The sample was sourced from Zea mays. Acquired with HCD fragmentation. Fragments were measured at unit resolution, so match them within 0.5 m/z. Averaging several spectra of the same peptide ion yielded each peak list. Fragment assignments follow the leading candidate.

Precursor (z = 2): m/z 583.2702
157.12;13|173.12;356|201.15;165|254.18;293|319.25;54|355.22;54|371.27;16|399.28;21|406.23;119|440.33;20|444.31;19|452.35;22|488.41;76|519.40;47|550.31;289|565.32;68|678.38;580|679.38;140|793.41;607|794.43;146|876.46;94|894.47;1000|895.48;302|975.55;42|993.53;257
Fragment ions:
894.47,y10
793.41,y9
678.38,y8
173.12,b2
895.48,y10 M+1
254.18,b3-H2O
550.31,y6
993.53,y11
794.43,y9 M+1
679.38,y8 M+1
406.23,y4
876.46,y10-H2O or a11
319.25,y3
355.22,b4-H2O
975.55,y11-H2O
Top candidate: ATVTDGAGSSGDK
How sure: almost certain, 99%
Other contenders: none found
Modifications: none
Molecular formula: C45H76N14O22
Calculated mass: 1164.5259 Da
Matched intensity: 90%